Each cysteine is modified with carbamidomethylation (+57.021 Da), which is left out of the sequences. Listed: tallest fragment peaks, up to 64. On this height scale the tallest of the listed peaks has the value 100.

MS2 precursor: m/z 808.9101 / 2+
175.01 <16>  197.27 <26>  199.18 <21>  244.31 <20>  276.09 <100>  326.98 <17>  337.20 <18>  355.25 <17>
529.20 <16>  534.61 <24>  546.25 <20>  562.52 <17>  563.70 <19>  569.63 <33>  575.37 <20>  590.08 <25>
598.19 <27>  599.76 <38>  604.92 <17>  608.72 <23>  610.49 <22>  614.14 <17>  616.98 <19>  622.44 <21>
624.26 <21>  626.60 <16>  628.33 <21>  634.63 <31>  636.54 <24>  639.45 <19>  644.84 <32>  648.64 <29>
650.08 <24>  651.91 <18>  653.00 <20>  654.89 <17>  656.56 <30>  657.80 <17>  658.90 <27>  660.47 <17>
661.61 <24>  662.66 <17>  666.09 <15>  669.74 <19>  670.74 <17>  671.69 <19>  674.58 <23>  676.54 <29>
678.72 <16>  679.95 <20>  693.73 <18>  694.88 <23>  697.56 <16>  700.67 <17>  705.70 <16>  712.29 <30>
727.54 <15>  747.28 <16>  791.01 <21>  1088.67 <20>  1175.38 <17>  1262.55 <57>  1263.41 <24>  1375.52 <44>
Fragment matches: 175.01 = y1, 276.09 = y2, 337.20 = b3-H2O, 355.25 = b3, 529.20 = b5, 598.19 = b6-H2O, 1088.67 = y10, 1175.38 = y11, 1262.55 = y12, 1263.41 = y12 isotope, 1375.52 = y13
Best match: KLISSSSSSSVYDTR (99%)
Monoisotopic mass: 1615.8053 Da
Error: +0.2 ppm
Intensity explained: 24%
Backbone bonds with an ion: 6 of 14
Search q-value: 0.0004
Residues whose order the peaks leave open: K1-L2, S6-D13

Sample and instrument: The sample was obtained from Arabidopsis thaliana. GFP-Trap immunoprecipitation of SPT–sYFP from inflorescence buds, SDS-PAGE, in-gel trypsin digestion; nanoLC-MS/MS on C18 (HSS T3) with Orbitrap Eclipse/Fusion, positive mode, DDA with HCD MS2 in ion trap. The sample: material: inflorescence. Protein digestion was performed with trypsin. Fragmentation type: HCD. The fragment scans are low resolution (about ±0.5 m/z).